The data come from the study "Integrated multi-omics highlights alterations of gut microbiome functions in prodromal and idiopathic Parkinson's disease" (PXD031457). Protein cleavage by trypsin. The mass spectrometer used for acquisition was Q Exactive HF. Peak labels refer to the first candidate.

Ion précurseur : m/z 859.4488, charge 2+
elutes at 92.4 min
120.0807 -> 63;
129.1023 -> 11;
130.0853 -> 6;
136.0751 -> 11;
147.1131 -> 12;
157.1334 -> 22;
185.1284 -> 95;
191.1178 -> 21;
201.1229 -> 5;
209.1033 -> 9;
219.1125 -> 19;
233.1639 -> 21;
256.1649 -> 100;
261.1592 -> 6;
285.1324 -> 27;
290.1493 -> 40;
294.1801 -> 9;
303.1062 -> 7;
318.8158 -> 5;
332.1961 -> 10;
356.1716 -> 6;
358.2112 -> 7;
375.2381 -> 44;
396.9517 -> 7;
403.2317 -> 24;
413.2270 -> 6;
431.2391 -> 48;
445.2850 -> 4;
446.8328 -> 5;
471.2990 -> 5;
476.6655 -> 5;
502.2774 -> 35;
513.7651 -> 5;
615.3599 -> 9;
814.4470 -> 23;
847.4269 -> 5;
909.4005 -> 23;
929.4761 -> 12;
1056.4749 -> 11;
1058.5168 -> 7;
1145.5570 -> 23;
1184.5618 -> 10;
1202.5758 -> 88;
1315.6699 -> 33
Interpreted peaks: b3 256.1649; b2 185.1284; y11 1202.5758; imm F 120.0807; y3 431.2391; a4 375.2381; int. AAF 290.1493; y4 502.2774; y12 1315.6699; int. HF 285.1324; b4 403.2317; y10 1145.5570; y7 814.4470; a2 157.1334; int. FL-CO 233.1639; int. AF-CO 191.1178; int. AF 219.1125; y1 147.1131; y8 929.4761; y1-H2O 129.1023; int. AFL 332.1961; y11-H2O 1184.5618; y2 294.1801; y5 615.3599; int. AH 209.1033; y9 1058.5168; int. AHF 356.1716; int. FL 261.1592; y1-NH3 130.0853; y3-H2O 413.2270
Possible peptides:
#1 LAAFLGSEDAQLAHFK (confidence 99%)
Formula: C79H120N20O23
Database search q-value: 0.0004
Observed mass: 1716.883 Da
Residues whose order the peaks leave open: L1-A2, A10-Q11